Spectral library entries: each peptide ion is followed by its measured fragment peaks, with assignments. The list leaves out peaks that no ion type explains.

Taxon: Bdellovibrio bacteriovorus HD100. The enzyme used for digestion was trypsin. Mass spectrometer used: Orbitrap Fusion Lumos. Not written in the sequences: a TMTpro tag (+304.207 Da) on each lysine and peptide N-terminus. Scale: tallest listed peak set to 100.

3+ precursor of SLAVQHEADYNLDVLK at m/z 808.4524
{803.494, 100} <b5>
{451.318, 95} <y1>
{535.300, 85} <b7^2>
{628.332, 82} <b9^2>
{564.402, 65} <y2>
{576.367, 64} <b3>
{675.435, 55} <b4>
{778.499, 49} <y4>
{470.780, 40} <b6^2>
{570.820, 38} <b8^2>
{110.071, 38} <immonium H>
{663.469, 30} <y3>
{767.384, 28} <b11^2 M+1>
{881.445, 27} <b13^2 M+1>
{766.886, 22} <b11^2>
{891.583, 21} <y5>
{880.939, 21} <b13^2>
{1005.626, 16} <y6>
{505.330, 14} <b2>
{1354.755, 13} <y9>
{305.213, 11} <cleaved tag>
{453.170, 11} <int(HEAD)>
{619.824, 10} <b9-NH3^2>
{940.555, 9} <b6>
Confidence: 99%

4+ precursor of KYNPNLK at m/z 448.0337
{451.322, 100} <y1>
{507.815, 88} <b3^2>
{369.262, 52} <b1^2>
{450.794, 42} <b2^2>
{305.214, 26} <cleaved tag>
{226.163, 19} <y1^2>
{564.404, 18} <y2>
{661.420, 15} <y3-NH3>
{379.740, 11} <y4-NH3^2>
{613.363, 10} <b5^2>
Confidence: 95%

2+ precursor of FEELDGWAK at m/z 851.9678
{451.319, 100} <y1>
{120.080, 100} <immonium F>
{938.477, 83} <b5>
{765.456, 82} <y4>
{710.366, 47} <b3>
{522.356, 45} <y2>
{305.214, 36} <cleaved tag>
{286.139, 34} <int(LDG)>
{1153.582, 30} <a7>
{995.498, 30} <b6>
{452.282, 30} <b1>
{1252.615, 28} <b8>
{1181.579, 26} <b7>
{880.483, 26} <y5>
Confidence: 99%

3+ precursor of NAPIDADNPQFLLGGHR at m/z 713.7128
{490.294, 100} <b2>
{799.456, 47} <y7>
{1024.568, 37} <y9>
{652.388, 28} <y6>
{539.304, 28} <y5>
{426.220, 27} <y4>
{815.457, 26} <b5>
{419.257, 24} <b1>
{700.430, 23} <b4>
{326.171, 21} <int(PID)>
{226.118, 16} <int(PQ)>
{1001.520, 15} <b7>
{1115.564, 15} <b8>
{927.513, 15} <y8>
{175.118, 10} <y1>
{462.300, 9} <a2>
{512.787, 9} <y9^2>
{886.494, 8} <b6>
{672.435, 7} <a4>
{910.486, 7} <y8-NH3>
{373.187, 7} <int(PQF)>
{1098.539, 6} <b8-NH3>
{1139.614, 5} <y10 M+1>
{512.234, 5} <int(PIDAD)>
{305.215, 4} <cleaved tag>
{1007.547, 4} <y9-NH3>
{522.279, 4} <y5-NH3>
{1138.613, 4} <y10>
Confidence: 99%